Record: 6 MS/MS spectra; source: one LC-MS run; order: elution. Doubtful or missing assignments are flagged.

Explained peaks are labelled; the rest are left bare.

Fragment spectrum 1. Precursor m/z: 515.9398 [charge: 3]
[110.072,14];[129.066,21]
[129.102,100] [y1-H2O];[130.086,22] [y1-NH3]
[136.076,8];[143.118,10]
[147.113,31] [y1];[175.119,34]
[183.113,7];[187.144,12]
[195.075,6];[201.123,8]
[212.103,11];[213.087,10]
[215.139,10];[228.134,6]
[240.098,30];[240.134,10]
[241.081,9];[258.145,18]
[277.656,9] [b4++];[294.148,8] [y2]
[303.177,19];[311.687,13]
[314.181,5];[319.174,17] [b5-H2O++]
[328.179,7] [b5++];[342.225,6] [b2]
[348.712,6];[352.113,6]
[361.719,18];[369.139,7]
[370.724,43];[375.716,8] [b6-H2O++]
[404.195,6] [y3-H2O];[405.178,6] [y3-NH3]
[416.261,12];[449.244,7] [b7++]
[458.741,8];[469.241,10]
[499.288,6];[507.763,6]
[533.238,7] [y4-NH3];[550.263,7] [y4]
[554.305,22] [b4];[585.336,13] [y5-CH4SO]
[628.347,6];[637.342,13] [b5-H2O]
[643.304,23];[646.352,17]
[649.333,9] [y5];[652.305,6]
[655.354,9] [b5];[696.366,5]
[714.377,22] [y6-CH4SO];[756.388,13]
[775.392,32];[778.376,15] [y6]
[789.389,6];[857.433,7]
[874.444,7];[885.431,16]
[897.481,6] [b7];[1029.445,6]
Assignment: [Carbamidomethyl]-RKPDTIEVQQM[Oxidation]K [weak, 55%] / RK[Carbamidomethyl]PDTIEVQQM[Oxidation]K [very weak, 15%]

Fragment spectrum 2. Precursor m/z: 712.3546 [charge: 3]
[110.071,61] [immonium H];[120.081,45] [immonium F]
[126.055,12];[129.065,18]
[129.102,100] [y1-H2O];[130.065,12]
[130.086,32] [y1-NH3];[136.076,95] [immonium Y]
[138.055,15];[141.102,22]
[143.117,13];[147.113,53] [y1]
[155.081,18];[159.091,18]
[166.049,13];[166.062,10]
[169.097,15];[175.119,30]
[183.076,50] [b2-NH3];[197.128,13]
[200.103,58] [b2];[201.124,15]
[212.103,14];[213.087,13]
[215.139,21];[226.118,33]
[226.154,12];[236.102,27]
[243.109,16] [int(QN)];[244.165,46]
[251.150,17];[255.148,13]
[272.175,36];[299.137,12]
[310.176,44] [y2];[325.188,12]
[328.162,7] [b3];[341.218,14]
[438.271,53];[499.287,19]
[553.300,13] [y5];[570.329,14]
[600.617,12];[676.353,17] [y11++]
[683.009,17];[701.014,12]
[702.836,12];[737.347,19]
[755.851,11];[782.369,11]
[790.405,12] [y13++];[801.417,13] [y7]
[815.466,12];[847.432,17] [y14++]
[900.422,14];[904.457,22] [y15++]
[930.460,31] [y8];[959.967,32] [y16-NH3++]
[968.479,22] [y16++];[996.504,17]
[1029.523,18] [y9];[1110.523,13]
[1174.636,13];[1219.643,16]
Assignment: AQQNNVEH[Carbamidomethyl]KVETFSGVYK [weak, 50%] / AQQNNVEHK[Carbamidomethyl]VETFSGVYK [very weak, 25%]

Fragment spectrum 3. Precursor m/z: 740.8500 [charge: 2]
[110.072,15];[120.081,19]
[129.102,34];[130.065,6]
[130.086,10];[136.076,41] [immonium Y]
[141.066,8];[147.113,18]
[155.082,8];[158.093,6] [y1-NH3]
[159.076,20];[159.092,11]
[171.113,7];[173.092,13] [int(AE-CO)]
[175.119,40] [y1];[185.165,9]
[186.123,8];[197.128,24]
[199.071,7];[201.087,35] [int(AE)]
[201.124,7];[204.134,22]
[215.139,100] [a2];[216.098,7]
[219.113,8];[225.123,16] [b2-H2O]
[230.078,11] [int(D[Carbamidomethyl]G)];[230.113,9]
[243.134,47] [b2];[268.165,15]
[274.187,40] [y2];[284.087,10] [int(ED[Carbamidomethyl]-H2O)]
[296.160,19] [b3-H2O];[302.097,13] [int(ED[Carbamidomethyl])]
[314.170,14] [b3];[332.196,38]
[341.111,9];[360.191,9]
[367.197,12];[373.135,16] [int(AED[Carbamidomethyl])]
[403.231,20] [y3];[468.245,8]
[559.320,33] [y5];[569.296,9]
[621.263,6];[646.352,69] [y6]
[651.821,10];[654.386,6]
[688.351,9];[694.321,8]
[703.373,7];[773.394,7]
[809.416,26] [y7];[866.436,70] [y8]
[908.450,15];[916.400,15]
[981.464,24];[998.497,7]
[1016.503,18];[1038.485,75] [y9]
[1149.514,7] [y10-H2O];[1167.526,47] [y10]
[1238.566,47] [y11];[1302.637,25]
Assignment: ELAED[Carbamidomethyl]GYSGVEVR [weak, 60%] / ELAE[Carbamidomethyl]DGYSGVEVR [very weak, 15%]

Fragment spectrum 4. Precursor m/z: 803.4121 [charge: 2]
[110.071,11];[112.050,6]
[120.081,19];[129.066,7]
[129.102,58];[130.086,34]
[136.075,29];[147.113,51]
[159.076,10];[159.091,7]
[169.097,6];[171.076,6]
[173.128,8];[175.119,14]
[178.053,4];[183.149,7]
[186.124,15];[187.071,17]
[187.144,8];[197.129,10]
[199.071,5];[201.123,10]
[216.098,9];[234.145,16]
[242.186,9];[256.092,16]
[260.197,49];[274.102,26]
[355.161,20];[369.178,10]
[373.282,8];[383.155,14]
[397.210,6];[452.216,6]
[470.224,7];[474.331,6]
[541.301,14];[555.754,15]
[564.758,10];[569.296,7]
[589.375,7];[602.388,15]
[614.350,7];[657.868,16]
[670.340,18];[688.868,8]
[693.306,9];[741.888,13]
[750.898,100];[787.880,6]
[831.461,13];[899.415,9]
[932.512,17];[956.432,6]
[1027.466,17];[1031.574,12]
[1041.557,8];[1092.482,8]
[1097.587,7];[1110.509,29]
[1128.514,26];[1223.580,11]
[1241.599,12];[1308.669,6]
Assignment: unknown

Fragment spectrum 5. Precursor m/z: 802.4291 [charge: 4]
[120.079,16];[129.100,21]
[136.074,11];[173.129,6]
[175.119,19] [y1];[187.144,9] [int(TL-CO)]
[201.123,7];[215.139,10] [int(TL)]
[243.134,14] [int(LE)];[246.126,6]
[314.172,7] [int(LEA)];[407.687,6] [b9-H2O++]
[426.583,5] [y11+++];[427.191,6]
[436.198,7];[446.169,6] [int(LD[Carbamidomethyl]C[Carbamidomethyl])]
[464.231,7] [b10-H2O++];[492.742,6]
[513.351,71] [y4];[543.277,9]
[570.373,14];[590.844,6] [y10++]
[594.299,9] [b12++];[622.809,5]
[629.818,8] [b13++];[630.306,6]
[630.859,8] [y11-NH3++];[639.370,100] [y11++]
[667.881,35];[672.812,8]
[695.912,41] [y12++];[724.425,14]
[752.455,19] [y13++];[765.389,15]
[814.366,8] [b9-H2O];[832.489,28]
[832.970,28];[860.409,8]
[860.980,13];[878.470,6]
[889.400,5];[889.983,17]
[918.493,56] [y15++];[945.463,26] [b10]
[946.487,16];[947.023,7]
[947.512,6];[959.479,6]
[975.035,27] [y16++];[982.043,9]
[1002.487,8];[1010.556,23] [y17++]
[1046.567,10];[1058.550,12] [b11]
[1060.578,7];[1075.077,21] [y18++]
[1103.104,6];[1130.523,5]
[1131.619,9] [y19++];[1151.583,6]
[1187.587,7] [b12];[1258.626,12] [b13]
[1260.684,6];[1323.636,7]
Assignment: KDGNASGTTLLEALD[Carbamidomethyl]C[Carbamidomethyl]ILPPTRPTDKPLR [very weak, 30%]

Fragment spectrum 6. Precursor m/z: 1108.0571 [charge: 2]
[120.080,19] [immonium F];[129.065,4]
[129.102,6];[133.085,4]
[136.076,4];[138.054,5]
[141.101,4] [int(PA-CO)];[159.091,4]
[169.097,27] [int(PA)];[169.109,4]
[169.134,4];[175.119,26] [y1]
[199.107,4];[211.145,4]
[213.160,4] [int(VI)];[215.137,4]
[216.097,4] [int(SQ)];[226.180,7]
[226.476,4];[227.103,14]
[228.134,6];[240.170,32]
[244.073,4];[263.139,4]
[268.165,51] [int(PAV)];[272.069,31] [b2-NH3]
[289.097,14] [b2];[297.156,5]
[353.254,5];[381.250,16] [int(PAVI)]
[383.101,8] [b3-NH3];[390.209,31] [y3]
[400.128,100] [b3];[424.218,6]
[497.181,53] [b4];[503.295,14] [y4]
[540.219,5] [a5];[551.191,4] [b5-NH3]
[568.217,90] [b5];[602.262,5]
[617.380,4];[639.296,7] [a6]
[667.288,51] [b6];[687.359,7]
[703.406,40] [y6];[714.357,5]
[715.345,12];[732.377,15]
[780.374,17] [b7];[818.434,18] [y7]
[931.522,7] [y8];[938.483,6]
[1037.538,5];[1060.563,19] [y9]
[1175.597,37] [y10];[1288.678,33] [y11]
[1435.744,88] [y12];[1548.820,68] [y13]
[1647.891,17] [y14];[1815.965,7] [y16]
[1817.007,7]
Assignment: C[Carbamidomethyl]QQ[Ammonia-loss]PAVIFIDEIDSLLSQR [moderate, 65%] / C[Carbamidomethyl]Q[Ammonia-loss]QPAVIFIDEIDSLLSQR [very weak, 5%]

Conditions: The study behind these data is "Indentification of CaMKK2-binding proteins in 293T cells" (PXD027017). Sample origin: Homo sapiens. Flag immunoprecipitation from 293T cells overexpressing Flag-EV or Flag-CaMKK2; SDS-PAGE separation, in-gel digestion, peptide extraction; LC-MS/MS on Q Exactive; Proteome Discoverer 2.1. Experimental condition: strain: HEK293T; material: cells; genotype: overexpression of Flag-CaMKK2; treatment: pull-down with bait Flag-CaMKK2; extract: anti-Flag immunoprecipitate. enzyme=trypsin. The measurements used Q Exactive as the mass spectrometer and HCD for fragmentation.